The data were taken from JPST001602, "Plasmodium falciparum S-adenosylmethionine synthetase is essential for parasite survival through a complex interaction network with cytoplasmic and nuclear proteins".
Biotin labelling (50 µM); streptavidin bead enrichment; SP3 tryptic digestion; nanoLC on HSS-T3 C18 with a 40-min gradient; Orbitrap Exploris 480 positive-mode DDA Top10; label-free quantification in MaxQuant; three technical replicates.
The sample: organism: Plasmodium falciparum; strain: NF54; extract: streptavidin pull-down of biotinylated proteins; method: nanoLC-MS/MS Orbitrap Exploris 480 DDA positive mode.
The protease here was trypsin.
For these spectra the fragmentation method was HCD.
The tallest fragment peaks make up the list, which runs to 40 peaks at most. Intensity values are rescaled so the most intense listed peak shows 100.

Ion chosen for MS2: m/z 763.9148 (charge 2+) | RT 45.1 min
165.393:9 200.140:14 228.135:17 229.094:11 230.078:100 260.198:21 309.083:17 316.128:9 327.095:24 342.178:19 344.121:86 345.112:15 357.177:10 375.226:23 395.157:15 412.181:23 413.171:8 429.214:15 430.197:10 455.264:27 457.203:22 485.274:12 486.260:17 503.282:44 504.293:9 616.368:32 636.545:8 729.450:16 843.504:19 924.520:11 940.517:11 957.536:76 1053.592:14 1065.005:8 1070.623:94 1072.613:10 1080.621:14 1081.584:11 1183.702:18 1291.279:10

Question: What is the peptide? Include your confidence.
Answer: DNNIINNLIQDLK
Confidence: confident, 99%

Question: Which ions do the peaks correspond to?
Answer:
200.140 → internal-NI-CO
228.135 → internal-NI
229.094 → internal-NN
230.078 → b2
260.198 → y2
316.128 → a3
327.095 → b3-NH3
342.178 → internal-NNI
344.121 → b3
357.177 → internal-IQD
375.226 → y3
429.214 → a4
455.264 → internal-NNII
457.203 → b4
485.274 → y4-H2O
486.260 → y4-NH3
503.282 → y4
616.368 → y5
729.450 → y6
843.504 → y7
940.517 → y8-NH3
957.536 → y8
1053.592 → y9-NH3
1070.623 → y9
1183.702 → y10

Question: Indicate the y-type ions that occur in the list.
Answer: y2, y3, y4, y5, y6, y7, y8, y9 and y10.

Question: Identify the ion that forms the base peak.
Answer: At m/z 230.078 the ion is b2, which denotes the first 2 residues (DN), charge 1+.